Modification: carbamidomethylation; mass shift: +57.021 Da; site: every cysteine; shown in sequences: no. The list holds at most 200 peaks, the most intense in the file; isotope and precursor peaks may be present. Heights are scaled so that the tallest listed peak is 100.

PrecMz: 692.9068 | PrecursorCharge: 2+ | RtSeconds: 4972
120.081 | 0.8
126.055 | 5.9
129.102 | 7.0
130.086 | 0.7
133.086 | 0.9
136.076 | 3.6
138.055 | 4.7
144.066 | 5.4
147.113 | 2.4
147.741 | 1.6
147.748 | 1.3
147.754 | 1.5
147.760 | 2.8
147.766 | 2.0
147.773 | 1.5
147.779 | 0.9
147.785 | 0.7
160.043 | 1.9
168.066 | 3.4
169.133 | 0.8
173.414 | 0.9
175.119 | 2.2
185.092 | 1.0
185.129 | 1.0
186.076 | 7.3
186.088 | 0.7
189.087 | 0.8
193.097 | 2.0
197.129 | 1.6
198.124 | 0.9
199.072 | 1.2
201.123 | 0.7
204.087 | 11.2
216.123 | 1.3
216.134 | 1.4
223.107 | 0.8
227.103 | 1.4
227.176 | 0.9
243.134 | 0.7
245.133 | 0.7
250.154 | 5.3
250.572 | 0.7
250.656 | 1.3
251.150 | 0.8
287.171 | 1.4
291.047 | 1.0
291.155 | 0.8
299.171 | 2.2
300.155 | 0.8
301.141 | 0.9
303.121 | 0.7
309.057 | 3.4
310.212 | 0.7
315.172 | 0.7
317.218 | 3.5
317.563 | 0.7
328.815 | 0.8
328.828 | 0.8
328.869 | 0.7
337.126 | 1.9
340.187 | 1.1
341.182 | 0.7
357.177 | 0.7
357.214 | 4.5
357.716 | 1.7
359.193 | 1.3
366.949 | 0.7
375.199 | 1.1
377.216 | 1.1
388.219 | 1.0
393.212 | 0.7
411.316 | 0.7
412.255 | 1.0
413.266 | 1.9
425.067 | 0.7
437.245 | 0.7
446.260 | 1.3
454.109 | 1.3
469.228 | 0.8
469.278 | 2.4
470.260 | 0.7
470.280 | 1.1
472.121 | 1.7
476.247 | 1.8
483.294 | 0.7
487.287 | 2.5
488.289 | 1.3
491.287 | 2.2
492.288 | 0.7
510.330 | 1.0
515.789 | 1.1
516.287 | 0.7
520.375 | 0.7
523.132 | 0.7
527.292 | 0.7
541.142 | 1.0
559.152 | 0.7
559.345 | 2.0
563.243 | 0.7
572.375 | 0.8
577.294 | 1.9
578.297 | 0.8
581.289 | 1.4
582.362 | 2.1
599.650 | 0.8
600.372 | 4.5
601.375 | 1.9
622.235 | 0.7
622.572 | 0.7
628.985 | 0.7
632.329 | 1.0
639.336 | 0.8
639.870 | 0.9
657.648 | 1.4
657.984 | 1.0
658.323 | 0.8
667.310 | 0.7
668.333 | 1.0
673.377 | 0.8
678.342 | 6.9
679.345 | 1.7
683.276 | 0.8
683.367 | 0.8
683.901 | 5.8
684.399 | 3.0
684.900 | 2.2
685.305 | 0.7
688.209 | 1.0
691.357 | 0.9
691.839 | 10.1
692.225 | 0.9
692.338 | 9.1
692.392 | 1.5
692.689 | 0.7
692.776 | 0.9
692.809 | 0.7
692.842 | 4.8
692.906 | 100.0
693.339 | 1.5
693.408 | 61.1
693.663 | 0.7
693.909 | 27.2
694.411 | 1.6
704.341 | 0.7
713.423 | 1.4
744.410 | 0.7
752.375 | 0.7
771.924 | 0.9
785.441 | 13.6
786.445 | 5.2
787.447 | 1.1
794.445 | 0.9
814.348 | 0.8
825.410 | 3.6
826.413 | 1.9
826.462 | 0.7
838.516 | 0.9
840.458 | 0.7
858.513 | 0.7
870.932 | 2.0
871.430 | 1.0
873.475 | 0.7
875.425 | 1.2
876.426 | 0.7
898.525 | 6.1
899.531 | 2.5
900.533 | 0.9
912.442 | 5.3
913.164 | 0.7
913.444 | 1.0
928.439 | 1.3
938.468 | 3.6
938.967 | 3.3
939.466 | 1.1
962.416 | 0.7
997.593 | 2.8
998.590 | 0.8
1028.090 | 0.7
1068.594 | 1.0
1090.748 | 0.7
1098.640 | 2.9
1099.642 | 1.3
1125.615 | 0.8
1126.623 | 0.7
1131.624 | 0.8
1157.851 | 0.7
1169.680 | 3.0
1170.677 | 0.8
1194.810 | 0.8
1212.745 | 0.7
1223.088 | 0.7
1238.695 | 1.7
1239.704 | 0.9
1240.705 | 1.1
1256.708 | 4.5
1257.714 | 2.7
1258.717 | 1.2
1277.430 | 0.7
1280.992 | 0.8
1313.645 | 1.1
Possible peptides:
- KSATVIPEIEGIK | firm
Calculated monoisotopic mass: 1383.7973 Da
Explained intensity: 57%
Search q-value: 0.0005
Protein match: Versican core protein (VCAN, P13611)
Organism: Homo sapiens
Measured neutral mass: 1383.799 Da
Order not shown by the fragments: P7-E8
Fragment ions: y1 = 147.11, y3 = 317.22, y4 = 446.26, y5 = 559.35, y7 = 785.44, y8 = 898.53, y9 = 997.59, y10 = 1098.64, y11 = 1169.68, y12 = 1256.71, b2 = 216.13, b3 = 287.17, b4 = 388.22, b5 = 487.29, b6 = 600.37, b8 = 826.46, b10 = 1068.59, b11 = 1125.62, b12 = 1238.70, y1-H2O = 129.10, y1-NH3 = 130.09, b2-H2O = 198.12, b5-H2O = 469.28, b5-NH3 = 470.26, b6-H2O = 582.36, a6 = 572.38, p-H2O++ = 683.90, p++ = 692.91, IEG internal = 300.16, VIP internal = 310.21, IPE internal = 340.19, SATV internal = 359.19, PEIE internal = 469.23, PEIEGI internal = 639.34, b5-H2O isotope = 470.28, b5 isotope = 488.29, b6 isotope = 601.38, p-H2O++ isotope = 684.40, p-H2O++ 2nd isotope = 684.90, p++ isotope = 693.41, p++ 2nd isotope = 693.91, p++ 3rd isotope = 694.41, y7 isotope = 786.45, y7 2nd isotope = 787.45, y8 isotope = 899.53, y8 2nd isotope = 900.53, y9 isotope = 998.59, y10 isotope = 1099.64, b11 isotope = 1126.62, y11 isotope = 1170.68, b12 isotope = 1239.70, b12 2nd isotope = 1240.71, y12 isotope = 1257.71, y12 2nd isotope = 1258.72

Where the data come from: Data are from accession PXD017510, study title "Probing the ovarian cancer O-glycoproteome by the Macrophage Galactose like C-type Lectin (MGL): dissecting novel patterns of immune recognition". The origin of the sample is Homo sapiens. Experimental condition: strain: SKOV-3; material: total cell lysate; genotype: COSMC knockout (SimpleCell); medium: McCoy's 5a with 10% fetal calf serum; health: ovarian cancer; extract: VVA lectin weak affinity chromatography Tn-glycopeptide enrichment. Digestion: trypsin. Instrument and fragmentation method: Orbitrap Fusion, HCD.